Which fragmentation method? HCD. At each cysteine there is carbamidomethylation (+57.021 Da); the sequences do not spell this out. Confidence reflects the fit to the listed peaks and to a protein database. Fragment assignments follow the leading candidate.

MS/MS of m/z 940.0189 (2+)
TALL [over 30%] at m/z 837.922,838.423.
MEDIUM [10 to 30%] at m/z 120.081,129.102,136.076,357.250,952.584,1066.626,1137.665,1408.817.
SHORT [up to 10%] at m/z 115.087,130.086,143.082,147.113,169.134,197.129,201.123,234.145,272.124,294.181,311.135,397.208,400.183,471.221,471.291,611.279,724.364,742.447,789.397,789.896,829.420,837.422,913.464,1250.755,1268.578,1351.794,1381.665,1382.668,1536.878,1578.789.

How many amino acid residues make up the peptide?
20 residues in total.

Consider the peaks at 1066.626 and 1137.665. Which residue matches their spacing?
Here the gap is 71.039, a match for alanine (A) with its residue mass of 71.037.

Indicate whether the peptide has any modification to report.
No, there is none to report.

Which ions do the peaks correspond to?
y1 at 147.113, y3 at 357.250, y4 at 471.291, y7 at 742.447, y9 at 952.584, y10 at 1066.626, y11 at 1137.665, y12 at 1250.755, y13 at 1351.794, y14 at 1408.817, y16 at 1536.878, b2 at 143.082, b3 at 272.124, b5 at 400.183, b6 at 471.221, y1-18 at 129.102, y1-17 at 130.086, b8-18 at 611.279, b9-18 at 724.364, a2 at 115.087

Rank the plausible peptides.
AAEAGAGTLANPLGTLNPLK, probability 99%

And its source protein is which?
Secretoglobin family 3A member 1 (SCGB3A1, Q96QR1), residues 39 to 58.

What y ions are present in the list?
y1, y3, y4, y7, y9, y10, y11, y12, y13, y14 and y16.